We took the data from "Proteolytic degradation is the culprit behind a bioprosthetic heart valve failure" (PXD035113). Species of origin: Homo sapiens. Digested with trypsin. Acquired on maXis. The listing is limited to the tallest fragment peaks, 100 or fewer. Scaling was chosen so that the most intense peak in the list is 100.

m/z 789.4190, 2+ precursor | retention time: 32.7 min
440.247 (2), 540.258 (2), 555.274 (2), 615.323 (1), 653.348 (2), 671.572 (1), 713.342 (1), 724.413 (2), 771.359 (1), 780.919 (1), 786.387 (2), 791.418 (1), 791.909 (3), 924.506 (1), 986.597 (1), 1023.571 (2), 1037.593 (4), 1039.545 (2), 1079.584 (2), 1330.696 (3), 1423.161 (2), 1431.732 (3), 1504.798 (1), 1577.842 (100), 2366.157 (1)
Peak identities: 440.247 [b3], 540.258 [y4], 555.274 [b4], 653.348 [y5], 780.919 [p-NH3^2], 924.506 [y8], 1023.571 [y9], 1330.696 [b11], 1431.732 [b12], 1577.842 [p]
Peptide matches:
- RPWN[+0.9840]VASLIYETK [0.90]
Mods: deamidation on N4; Molecular formula: C73H112N18O21; Mass error: -0.9 ppm; Matched intensity: 82%; Backbone bonds with an ion: 7 of 12; Protein match: Complement component C9 (C9, P02748); Species: Homo sapiens